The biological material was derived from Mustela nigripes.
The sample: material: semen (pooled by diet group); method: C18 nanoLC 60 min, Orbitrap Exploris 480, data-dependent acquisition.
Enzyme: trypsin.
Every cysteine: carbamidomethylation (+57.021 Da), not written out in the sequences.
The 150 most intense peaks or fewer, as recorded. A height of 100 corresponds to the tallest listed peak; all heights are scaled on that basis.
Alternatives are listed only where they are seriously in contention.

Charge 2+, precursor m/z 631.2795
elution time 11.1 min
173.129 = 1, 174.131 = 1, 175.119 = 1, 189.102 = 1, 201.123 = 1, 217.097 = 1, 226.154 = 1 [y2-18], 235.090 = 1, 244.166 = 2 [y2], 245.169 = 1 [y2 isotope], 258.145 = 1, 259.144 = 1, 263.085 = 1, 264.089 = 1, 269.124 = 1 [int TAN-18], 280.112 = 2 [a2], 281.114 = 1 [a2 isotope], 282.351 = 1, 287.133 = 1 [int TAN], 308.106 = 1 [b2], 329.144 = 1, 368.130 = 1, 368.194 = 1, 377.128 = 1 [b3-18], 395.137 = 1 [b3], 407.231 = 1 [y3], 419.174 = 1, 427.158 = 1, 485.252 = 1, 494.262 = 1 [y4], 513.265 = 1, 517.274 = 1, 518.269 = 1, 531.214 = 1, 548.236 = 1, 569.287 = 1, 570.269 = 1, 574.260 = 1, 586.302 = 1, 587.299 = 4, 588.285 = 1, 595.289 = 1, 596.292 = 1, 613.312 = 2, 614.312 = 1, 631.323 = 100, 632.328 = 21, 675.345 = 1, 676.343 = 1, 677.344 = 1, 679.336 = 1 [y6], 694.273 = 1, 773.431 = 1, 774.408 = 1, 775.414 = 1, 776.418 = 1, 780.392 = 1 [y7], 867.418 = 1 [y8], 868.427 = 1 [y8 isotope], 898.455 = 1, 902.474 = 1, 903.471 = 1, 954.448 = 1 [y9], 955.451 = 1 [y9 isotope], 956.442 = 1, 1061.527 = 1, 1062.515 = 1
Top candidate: CFSSTANSYPK (near certain, 99%)
Modifications: only the fixed ones; Calculated monoisotopic mass: 1260.5445 Da; Bond coverage: 7 of 10; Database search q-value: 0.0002